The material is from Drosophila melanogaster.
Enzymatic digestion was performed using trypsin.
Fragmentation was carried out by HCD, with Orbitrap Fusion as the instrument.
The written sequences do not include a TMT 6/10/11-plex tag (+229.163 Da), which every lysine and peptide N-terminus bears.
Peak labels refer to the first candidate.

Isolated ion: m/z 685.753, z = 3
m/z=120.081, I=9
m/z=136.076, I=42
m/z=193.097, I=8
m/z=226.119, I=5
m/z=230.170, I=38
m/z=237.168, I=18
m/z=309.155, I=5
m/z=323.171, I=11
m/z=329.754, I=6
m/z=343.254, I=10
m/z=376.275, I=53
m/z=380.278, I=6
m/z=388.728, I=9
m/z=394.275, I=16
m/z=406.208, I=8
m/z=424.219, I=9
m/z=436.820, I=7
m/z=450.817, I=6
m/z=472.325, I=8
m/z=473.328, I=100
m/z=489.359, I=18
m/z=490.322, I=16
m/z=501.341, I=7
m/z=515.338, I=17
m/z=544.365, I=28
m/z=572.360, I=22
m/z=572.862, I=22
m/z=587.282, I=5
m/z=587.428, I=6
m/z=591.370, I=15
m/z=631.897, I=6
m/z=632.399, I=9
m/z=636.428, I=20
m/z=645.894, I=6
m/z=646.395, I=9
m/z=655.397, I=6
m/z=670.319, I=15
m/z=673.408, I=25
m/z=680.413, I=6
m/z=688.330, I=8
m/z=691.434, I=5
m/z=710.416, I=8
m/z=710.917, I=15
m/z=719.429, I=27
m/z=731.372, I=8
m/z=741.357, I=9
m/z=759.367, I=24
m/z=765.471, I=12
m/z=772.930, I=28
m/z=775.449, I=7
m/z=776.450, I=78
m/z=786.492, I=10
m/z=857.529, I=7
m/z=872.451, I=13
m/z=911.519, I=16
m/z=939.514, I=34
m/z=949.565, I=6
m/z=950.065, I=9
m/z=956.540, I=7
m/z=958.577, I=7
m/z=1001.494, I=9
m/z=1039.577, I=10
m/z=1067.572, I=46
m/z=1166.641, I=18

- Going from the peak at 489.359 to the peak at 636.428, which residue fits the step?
  The peaks are 147.069 apart, matching phenylalanine (F) with residue mass 147.068.

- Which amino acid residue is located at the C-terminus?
  Lysine, i.e. K.

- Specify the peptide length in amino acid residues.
  11 residues in total.

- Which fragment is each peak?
  y1 +K	376.275
y2 +L	489.359
y3 +F	636.428
y4 +E	765.471
b1 +K	587.428
b3^2 +VT	394.275
b4^2 +L	450.817
b5^2 +E	515.338
b6^2 +N	572.360
b7^2 +F	645.894
b8^2 +E	710.416
imm. F	120.081
whole tag	230.170
b6^2 13C	572.862
b7^2 13C	646.395

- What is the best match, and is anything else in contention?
  KVTLENFEFLK, probability 99%

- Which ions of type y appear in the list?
  y1, y2, y3 and y4.

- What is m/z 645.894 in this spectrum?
  m/z 645.894 is labelled b7^2, which refers to the first 7 residues (KVTLENF), charge 2+.